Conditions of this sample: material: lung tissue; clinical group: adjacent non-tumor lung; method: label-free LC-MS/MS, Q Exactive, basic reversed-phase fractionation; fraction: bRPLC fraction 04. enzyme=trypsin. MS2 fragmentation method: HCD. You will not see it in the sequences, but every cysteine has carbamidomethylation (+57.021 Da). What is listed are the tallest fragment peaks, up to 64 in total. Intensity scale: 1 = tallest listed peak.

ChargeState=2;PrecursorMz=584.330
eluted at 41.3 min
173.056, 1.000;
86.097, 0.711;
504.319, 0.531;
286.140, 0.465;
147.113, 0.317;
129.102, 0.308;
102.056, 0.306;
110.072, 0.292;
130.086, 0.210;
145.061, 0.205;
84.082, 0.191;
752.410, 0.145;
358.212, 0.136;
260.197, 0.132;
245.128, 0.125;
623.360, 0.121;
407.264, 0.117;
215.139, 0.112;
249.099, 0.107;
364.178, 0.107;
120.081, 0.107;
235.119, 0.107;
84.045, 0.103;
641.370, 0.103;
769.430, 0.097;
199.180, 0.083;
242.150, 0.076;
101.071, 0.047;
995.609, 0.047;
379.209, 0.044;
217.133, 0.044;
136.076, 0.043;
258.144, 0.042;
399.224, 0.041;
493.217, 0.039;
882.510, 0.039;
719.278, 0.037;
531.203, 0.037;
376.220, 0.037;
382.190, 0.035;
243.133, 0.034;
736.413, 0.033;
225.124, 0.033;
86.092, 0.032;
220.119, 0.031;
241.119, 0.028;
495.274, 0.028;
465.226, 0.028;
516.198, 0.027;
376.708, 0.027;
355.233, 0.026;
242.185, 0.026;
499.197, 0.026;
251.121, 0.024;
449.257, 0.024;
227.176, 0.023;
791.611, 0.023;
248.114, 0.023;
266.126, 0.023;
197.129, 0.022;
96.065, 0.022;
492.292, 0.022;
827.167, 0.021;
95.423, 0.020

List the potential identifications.
[+43.0058]-ELLQHPFLK
Match confidence: very high, 99%

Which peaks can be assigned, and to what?
Imm-E-H2O = 84.045, Imm-K-NH3 = 84.082, Imm-L/I = 86.097, Imm-Q = 101.071, Imm-E = 102.056, Imm-H = 110.072, Imm-F = 120.081, y1-H2O = 129.102, y1-NH3 = 130.086, a1 = 145.061, y1 = 147.113, b1 = 173.056, int. LL-CO = 199.180, int. PF-CO = 217.133, int. LL = 227.176, int. HP = 235.119, int. LQ = 242.150, y2-H2O = 242.185, int. PF = 245.128, a2 = 258.144, y2 = 260.197, int. QH = 266.126, b2 = 286.140, int. LLQ = 355.233, int. PFL = 358.212, y6-NH3(2+) = 376.708, int. LQH = 379.209, int. HPF = 382.190, b3 = 399.224, y3 = 407.264, int. LLQH = 492.292, int. HPFL = 495.274, y4 = 504.319, y5 = 641.370, y6-NH3 = 752.410, y6 = 769.430, y7 = 882.510, y8 = 995.609

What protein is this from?
Serine/threonine-protein kinase PAK 2 (PAK2, Q13177), residues 493 to 501 (other genes whose proteins hold it: 1).

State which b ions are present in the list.
b1, b2 and b3.

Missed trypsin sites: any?
Zero missed sites.